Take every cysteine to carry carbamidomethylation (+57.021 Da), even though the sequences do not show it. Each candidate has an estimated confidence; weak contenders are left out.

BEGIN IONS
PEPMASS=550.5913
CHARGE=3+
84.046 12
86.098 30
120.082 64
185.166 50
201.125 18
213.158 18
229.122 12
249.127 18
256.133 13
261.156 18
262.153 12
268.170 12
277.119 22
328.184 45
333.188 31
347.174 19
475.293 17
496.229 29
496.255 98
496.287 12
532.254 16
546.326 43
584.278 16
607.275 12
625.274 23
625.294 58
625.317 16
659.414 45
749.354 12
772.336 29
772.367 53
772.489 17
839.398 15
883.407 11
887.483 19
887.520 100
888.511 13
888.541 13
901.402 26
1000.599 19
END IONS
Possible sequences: {"FAQPGTFEFEYASR": 0.99}
Modifications: none | Molecular formula: C77H104N18O23 | Theoretical neutral mass: 1648.7522 Da | Precursor mass error: -0.1 ppm | Bond coverage: 7 of 13 | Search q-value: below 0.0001 | Source protein: Paraspeckle component 1 (PSPC1, Q8WXF1) | Measured neutral mass: 1648.752 Da | Residues whose order the peaks leave open: F1-Q3, P4-F7, S13-R14
Assigned peaks: 120.082 -> imm(F) | 262.153 -> y2 | 333.188 -> y3 | 347.174 -> b3 | 496.255 -> y4 | 584.278 -> b6-H2O | 607.275 -> y5-H2O | 625.294 -> y5 | 749.354 -> b7 | 772.367 -> y6 | 883.407 -> y7-H2O | 901.402 -> y7

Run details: The sample originates from Homo sapiens. Sample conditions: material: induced pluripotent stem cells; strain: 32R1-P32. Enzymatic digestion was performed using trypsin. Instrument used: TripleTOF 5600.